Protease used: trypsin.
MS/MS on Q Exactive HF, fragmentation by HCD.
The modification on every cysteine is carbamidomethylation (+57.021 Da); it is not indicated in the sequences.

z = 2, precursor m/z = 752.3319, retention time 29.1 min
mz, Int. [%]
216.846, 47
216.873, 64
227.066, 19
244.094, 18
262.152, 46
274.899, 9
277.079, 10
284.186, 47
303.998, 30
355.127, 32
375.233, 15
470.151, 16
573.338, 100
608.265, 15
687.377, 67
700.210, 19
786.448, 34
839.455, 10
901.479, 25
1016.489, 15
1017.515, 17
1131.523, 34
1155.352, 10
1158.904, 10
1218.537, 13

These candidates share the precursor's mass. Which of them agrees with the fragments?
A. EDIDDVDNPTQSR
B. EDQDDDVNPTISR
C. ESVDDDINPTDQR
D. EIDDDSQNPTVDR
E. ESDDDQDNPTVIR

Answer: B (EDQDDDVNPTISR).

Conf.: very strong
Fragment matches: {"b2-H2O": 227.07, "internal DQ": 244.09, "y2": 262.15, "b3-H2O": 355.13, "y3": 375.23, "b4-H2O": 470.15, "y5": 573.34, "y6": 687.38, "b6-H2O": 700.21, "y7": 786.45, "y8": 901.48, "y9": 1016.49, "y10": 1131.52}